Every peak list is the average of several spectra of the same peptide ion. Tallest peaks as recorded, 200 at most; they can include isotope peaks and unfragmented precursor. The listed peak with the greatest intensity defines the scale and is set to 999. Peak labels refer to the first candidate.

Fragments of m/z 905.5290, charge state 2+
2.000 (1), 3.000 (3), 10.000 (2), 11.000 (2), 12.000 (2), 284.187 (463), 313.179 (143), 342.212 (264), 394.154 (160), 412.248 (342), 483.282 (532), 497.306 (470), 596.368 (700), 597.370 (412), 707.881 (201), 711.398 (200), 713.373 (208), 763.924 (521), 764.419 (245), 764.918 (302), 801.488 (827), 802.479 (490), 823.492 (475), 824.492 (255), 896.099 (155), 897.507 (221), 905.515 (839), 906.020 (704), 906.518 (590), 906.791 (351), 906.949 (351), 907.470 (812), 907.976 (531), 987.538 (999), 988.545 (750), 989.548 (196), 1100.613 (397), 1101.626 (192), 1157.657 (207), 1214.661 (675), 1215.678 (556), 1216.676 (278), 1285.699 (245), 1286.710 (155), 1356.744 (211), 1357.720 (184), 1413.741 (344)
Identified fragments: b3+ = 284.187; internal LGAA = 313.179; b7+ = 596.368; b7+ M+1 = 597.370; y16++ = 763.924; y16++ M+1 = 764.419; y16++ M+2 = 764.918; y7+ = 801.488; y7+ M+1 = 802.479; b10+ = 823.492; b10+ M+1 = 824.492; parent++ = 905.515; parent++ M+1 = 906.020; parent++ M+2 = 906.518; y9+ = 987.538; y9+ M+1 = 988.545; y9+ M+2 = 989.548; y10+ = 1100.613; y10+ M+1 = 1101.626; y11+ = 1157.657; y12+ = 1214.661; y12+ M+1 = 1215.678; y12+ M+2 = 1216.676; y13+ = 1285.699; y13+ M+1 = 1286.710; y14+ = 1356.744; y15+ = 1413.741
Peptide call: VAILGAAGGIGQ[Deamidated]PLSLLMK 0.99
Mods: deamidation on Q12
Intensity explained: 71%
Backbone bonds with an ion: 9 of 18
Residues whose order the peaks leave open: V1-I3, G11-Q12, P13-K19

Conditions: This one is from Zea mays. The peptide ions were fragmented by CID.